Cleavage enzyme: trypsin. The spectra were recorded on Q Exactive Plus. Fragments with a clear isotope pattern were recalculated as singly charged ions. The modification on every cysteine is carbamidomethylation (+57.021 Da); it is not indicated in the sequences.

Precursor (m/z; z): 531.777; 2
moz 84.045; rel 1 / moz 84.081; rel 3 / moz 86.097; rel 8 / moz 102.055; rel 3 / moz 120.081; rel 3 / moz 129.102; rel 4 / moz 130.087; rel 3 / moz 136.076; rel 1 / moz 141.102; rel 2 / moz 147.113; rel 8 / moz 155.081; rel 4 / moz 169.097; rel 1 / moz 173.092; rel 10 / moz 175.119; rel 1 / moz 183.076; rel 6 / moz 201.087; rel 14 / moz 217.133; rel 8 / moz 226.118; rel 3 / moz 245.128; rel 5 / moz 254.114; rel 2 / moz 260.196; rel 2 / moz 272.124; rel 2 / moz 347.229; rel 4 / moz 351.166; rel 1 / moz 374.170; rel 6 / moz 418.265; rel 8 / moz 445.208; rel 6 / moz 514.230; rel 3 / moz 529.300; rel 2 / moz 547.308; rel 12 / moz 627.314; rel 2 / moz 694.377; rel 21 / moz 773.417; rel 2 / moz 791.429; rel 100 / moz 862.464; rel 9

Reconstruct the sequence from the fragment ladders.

The precursor ion (m/z 531.777, charge 2+) has a neutral mass of 1061.539 Da.

For the y series, read from the C-terminus and start from water plus a proton (19.018):
y1 147.113: +128.095 = K
y2 260.196: +113.083 = L/I
y3 347.229: +87.033 = S
y4 418.265: +71.036 = A
y5 547.308: +129.043 = E
y6 694.377: +147.069 = F
y7 791.429: +97.052 = P
y8 862.464: +71.035 = A
End of the y ladder to MH+: 200.08 = perhaps A + E (order unknown)

b ladder (N-terminus first), start = proton (1.007):
b2 201.087: +200.080 = perhaps A + E (order unknown)
b3 272.124: +71.037 = A

The steps fix [200.080 Da]APFEASLK, where a mass stands for residues that they leave open. L is written for L/I.

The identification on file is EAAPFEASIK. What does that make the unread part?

- EA: calculated 200.080, observed 200.080
Calculated mass 1061.539 Da; observed 1061.539 Da.

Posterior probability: 99%
Assigned peaks: 147.11: y1 | 260.20: y2 | 347.23: y3 | 418.27: y4 | 547.31: y5 | 694.38: y6 | 791.43: y7 | 862.46: y8 | 201.09: b2 | 272.12: b3 | 129.10: y1-H2O | 130.09: y1-NH3 | 529.30: y5-H2O | 773.42: y7-H2O | 183.08: b2-H2O | 254.11: b3-H2O | 351.17: b4-H2O | 102.06: a1 | 173.09: a2 | 141.10: internal AP-CO | 169.10: internal AP | 217.13: internal PF-CO | 245.13: internal PF | 374.17: internal PFE | 445.21: internal APFE | 84.05: immonium E-H2O | 84.08: immonium K-NH3 | 86.10: immonium L/I | 120.08: immonium F